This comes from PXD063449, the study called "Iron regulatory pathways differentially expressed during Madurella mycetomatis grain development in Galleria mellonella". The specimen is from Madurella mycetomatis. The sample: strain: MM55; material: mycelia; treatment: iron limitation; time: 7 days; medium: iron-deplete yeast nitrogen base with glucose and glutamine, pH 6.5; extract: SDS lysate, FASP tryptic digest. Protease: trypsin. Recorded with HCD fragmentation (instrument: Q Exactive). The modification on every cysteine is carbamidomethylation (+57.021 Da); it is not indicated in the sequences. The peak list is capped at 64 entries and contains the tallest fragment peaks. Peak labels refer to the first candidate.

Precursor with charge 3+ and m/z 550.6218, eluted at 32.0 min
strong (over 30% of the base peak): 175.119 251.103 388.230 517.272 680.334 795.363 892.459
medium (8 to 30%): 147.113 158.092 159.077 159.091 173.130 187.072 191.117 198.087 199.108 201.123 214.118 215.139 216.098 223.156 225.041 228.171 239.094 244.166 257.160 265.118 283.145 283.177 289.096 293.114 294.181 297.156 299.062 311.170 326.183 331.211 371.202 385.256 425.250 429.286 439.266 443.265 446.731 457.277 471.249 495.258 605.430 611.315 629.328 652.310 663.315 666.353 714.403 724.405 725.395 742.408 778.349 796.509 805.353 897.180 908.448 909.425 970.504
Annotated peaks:
y1-NH3+ 158.092
a2+ 159.077
y1+ 175.119
b2+ 187.072
int GGT-H2O 198.087
b4-NH3++ 199.108
int GGV 214.118
int TI 215.139
int GGT 216.098
int VK 228.171
y2-NH3+ 257.160
int YE-CO 265.118
int YE 293.114
y3+ 331.211
y4-NH3+ 371.202
y4+ 388.230
b5+ 471.249
y5+ 517.272
b7-H2O+ 611.315
b7+ 629.328
y6-NH3+ 663.315
y6+ 680.334
b8-H2O+ 724.405
b8+ 742.408
y7-NH3+ 778.349
y7+ 795.363
y8+ 908.448
Best match: ADVKGGTIIDYEGGVR
Posterior probability: 0.99
Chemical formula: C71H116N20O25
Precursor mass error: +0.9 ppm
Explained intensity: 56%
Bonds covered: 10 of 15
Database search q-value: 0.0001
Organism: Madurella mycetomatis
Measured neutral mass: 1648.844 Da
Order taken from the database: A1-D2, V3-G5, G6-T7, G14-V15